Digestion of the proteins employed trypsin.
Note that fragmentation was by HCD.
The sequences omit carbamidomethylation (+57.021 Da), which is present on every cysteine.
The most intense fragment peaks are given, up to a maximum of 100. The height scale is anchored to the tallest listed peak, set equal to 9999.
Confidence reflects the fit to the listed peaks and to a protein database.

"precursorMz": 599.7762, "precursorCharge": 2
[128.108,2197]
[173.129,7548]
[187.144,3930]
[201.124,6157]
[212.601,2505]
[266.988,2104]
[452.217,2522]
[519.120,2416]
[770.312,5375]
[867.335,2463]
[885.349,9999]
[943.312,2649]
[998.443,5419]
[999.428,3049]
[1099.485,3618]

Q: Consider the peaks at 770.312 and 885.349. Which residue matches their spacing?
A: gap=115.037; residue=aspartate (D); residue mass=115.027

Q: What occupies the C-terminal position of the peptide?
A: K, that is, lysine.

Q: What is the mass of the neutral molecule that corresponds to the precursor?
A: The value is 1197.538 Da, the product of (m/z − 1.00728) and 2.

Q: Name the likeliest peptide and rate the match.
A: VTIDGTCSSMK
P(correct): 0.99
Not ruled out: -

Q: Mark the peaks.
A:
y4: 452.217
y7: 770.312
y8: 885.349
y9: 998.443
y10: 1099.485
b2: 201.124
y8-H2O: 867.335
a2: 173.129

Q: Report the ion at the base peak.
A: The signal at m/z 885.349 is annotated y8: the last 8 residues (DGTCSSMK), charge 1+.

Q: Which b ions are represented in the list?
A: b2.